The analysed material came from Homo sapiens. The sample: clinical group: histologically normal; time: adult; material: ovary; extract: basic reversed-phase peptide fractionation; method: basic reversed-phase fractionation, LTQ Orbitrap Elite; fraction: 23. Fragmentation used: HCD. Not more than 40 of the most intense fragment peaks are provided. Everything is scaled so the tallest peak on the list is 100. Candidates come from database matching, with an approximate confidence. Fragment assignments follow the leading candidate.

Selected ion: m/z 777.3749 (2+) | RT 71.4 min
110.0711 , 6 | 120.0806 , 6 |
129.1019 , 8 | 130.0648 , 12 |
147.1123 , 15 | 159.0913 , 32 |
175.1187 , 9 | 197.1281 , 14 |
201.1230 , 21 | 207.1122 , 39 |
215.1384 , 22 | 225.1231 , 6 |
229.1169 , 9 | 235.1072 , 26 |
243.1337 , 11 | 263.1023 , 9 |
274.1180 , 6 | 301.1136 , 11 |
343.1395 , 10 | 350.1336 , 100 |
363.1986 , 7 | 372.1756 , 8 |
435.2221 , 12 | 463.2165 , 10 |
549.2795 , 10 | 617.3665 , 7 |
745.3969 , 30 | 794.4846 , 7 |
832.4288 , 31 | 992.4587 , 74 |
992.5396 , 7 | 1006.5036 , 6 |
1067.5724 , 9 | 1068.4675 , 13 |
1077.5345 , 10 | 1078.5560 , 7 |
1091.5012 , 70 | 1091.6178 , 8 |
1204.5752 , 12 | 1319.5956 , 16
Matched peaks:
- 120.0806: imm. F
- 159.0913: imm. W
- 175.1187: y1
- 197.1281: PV internal
- 201.1230: DI-CO internal
- 207.1122: a2
- 229.1169: DI internal
- 235.1072: b2
- 263.1023: FD internal
- 350.1336: b3
- 363.1986: y3
- 435.2221: a4
- 463.2165: b4
- 549.2795: y4
- 745.3969: y6
- 832.4288: y7
- 992.4587: y8
Candidate: SFDIVC(cam)SPVWTSR
Chance of being right: 99%
Modified residues: carbamidomethylation on C6
Molecular formula: C69H104N18O21S
Calculated monoisotopic mass: 1552.7344 Da
Matched intensity: 60%
Protein match: Collagen alpha-1(XII) chain (COL12A1, Q99715)
Protein positions: 2705-2717
Protein's organism: Homo sapiens
Stretches of unproven order: S1-F2, P8-V9, T11-S12